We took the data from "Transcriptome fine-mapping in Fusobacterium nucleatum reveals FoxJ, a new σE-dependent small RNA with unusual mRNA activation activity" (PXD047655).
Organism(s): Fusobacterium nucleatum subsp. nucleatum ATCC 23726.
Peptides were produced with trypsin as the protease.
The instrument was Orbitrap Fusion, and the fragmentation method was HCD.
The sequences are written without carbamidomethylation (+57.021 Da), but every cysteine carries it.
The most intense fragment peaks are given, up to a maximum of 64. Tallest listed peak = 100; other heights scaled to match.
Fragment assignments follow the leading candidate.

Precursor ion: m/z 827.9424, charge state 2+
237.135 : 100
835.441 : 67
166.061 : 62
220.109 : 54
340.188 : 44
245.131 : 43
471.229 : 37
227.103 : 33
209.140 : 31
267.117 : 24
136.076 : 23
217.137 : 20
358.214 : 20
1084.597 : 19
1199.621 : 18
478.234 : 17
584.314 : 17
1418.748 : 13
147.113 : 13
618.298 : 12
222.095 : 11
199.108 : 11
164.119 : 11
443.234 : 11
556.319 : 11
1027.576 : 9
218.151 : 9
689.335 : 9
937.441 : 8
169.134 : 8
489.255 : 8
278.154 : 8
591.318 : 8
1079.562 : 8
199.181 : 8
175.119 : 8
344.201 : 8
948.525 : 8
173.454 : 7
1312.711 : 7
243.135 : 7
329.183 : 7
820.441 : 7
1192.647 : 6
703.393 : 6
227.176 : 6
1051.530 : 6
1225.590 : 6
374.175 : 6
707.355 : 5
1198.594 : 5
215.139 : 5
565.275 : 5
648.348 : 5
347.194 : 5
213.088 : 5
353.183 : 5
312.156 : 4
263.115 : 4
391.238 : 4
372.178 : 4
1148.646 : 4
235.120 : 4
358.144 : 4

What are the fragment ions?
147.113 [y(1)]; 209.140 [a(2)]; 218.151 [y(2)]; 237.135 [b(2)]; 329.183 [y(3)-H2O]; 340.188 [int(PEI)]; 347.194 [y(3)]; 358.214 [int(IMI)]; 374.175 [int(EIM)]; 471.229 [int(PEIM)]; 478.234 [y(4)]; 489.255 [int(MIPF)]; 584.314 [int(PEIMI)]; 591.318 [y(5)]; 618.298 [int(PFIME)]; 689.335 [int(PFIMEA)]; 707.355 [b(6)]; 820.441 [b(7)]; 835.441 [y(7)]; 948.525 [y(8)]; 1079.562 [y(9)]; 1192.647 [y(10)]; 1418.748 [y(12)]

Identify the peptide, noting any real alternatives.
VHPEIMIPFIMEAK - very high, 99%

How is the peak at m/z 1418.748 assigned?
The ion observed at m/z 1418.748 is y(12). It represents the last 12 residues (PEIMIPFIMEAK), charge 1+.

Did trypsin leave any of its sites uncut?
None were missed.

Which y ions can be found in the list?
y1, y2, y3, y4, y5, y7, y8, y9, y10 and y12.

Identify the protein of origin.
Pyruvate, phosphate dikinase (ppdK, D5RDT8), residues 675 to 688.